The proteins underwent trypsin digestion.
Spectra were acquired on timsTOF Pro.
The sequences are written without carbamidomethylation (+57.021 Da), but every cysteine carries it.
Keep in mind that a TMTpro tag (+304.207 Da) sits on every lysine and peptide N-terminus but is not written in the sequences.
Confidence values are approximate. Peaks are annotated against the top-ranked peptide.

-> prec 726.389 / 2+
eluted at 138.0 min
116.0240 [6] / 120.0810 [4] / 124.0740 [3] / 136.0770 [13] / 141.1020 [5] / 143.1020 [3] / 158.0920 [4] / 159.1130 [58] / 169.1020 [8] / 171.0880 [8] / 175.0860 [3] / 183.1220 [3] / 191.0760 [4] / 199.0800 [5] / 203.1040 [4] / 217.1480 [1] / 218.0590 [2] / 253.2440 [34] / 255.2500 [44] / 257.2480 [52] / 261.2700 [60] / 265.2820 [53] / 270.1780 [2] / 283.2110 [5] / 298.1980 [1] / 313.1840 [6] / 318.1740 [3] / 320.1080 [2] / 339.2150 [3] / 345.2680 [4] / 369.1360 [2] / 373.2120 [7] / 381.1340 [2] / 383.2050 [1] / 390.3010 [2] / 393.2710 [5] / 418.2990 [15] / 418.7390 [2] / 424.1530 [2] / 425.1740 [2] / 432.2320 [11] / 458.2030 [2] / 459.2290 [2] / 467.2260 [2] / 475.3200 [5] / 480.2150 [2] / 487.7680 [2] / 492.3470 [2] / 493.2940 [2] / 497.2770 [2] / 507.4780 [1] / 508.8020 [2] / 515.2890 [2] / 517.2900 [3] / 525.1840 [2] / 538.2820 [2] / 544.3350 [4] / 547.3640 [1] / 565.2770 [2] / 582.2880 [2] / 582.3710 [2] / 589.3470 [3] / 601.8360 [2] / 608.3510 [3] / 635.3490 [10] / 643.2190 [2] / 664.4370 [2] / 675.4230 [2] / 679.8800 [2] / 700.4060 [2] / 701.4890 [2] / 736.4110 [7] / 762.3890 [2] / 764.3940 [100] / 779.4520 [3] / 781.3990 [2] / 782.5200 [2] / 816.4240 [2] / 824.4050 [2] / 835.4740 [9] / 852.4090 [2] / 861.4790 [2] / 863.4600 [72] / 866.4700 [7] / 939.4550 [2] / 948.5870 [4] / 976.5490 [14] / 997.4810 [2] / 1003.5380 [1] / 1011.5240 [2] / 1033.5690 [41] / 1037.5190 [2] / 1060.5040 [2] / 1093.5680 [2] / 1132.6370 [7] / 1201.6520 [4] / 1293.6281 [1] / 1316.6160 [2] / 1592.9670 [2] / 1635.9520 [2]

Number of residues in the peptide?
Its length is 11 residues.

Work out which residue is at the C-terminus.
That is aspartate (D).

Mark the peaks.
418.2990 b_1 +L, 475.3200 b_2 +G, 635.3490 b_3 +C, 764.3940 b_4 +E, 863.4600 b_5 +V, 976.5490 b_6 +L, 1033.5690 b_7 +G, 1132.6370 b_8 +V, 1201.6520 b_9-H2O, 390.3010 a_1

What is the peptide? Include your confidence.
LGCEVLGVSVD (99%)

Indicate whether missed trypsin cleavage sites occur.
Missed cleavages: none.

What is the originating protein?
Peroxiredoxin-2 (PRDX2, Q8K3U7), residues 68 to 78 (other genes whose proteins hold it: 1).

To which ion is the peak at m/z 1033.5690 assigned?
At m/z 1033.5690: b_7, corresponding to the first 7 residues (LGCEVLG), charge 1+.